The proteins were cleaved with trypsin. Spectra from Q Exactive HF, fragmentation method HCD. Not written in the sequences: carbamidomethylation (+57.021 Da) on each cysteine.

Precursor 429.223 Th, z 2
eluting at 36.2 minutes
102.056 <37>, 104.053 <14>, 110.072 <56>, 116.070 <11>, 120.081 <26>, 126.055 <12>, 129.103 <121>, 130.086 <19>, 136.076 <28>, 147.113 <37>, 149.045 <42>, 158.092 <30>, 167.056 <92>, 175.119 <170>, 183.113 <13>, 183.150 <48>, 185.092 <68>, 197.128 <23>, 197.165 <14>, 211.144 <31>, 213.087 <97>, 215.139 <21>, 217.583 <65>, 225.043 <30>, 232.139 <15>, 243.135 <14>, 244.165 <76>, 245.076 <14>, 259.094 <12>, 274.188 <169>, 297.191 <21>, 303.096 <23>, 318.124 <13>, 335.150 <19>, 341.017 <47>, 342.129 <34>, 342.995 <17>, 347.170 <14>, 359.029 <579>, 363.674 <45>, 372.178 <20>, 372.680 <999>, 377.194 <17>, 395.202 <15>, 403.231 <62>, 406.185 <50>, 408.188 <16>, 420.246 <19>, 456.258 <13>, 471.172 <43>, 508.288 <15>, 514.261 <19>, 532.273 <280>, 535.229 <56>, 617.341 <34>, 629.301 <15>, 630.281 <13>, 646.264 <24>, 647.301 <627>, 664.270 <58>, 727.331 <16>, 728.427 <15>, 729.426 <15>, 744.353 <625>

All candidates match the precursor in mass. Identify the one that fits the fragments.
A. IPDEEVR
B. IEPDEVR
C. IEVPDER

Result: A, IPDEEVR. Matched b and y ion counts: 8 for A, 6 for B and 4 for C.

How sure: 99%
Fragment annotation:
| m/z | ion |
|---|---|
| 102.06 | E immonium |
| 158.09 | y(1)-NH3 |
| 175.12 | y(1) |
| 183.15 | a(2) |
| 185.09 | internal PD-CO |
| 211.14 | b(2) |
| 213.09 | internal PD |
| 245.08 | internal DE |
| 259.09 | internal EE |
| 274.19 | y(2) |
| 342.13 | internal PDE |
| 363.67 | y(6)-H2O²⁺ |
| 372.68 | y(6)²⁺ |
| 403.23 | y(3) |
| 471.17 | internal PDEE |
| 514.26 | y(4)-H2O |
| 532.27 | y(4) |
| 647.30 | y(5) |
| 727.33 | y(6)-NH3 |
| 744.35 | y(6) |